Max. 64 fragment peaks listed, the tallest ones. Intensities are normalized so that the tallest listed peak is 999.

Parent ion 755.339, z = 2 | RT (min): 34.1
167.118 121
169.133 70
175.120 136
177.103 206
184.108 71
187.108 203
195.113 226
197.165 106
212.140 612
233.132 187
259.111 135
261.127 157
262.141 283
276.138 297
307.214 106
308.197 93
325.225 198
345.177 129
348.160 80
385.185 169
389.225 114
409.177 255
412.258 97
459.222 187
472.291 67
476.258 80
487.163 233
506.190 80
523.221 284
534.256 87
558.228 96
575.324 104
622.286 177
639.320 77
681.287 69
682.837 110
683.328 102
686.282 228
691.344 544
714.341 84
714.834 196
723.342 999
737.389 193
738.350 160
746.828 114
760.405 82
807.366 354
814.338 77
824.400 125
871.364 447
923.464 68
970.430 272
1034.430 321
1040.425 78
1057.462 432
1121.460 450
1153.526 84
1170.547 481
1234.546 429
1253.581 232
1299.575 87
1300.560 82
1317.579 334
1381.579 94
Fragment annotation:
m/z 212.14: b2-CH4SO
m/z 259.11: b2-NH3
m/z 262.14: y2
m/z 276.14: b2
m/z 325.23: b3-CH4SO
m/z 345.18: y3-CH4SO
m/z 348.16: internal M[Oxidation]LS
m/z 389.23: b3
m/z 409.18: y3
m/z 412.26: b4-CH4SO
m/z 459.22: y4-CH4SO
m/z 476.26: b4
m/z 506.19: y4-NH3
m/z 523.22: y4
m/z 575.32: b5-CH4SO
m/z 622.29: b5-NH3
m/z 639.32: b5
m/z 686.28: y5
m/z 723.34: parent-CH4SO++
m/z 746.83: parent-NH3++
m/z 760.41: b7-CH4SO
m/z 807.37: b7-NH3
m/z 814.34: y6
m/z 824.40: b7
m/z 871.36: y7
m/z 923.46: b8-CH4SO
m/z 970.43: b8-NH3
m/z 1034.43: y8
m/z 1057.46: y9-CH4SO
m/z 1121.46: y9
m/z 1170.55: y10-CH4SO
m/z 1234.55: y10
m/z 1299.58: b11-CH4SO
m/z 1317.58: y11-CH4SO
m/z 1381.58: y11
Candidate peptides:
1. KM[Oxidation]LSYGQYNM[Oxidation]DK (confidence 99%)
Elemental formula: C64H100N16O22S2
Matched intensity: 67%
Bonds covered: 10 of 11

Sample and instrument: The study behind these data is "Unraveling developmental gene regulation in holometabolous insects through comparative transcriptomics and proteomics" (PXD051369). Sampled organism(s): Bombyx mori. Enzyme used for proteolysis: trypsin. Instrument used: Orbitrap Exploris 480. Fragmentation used: HCD.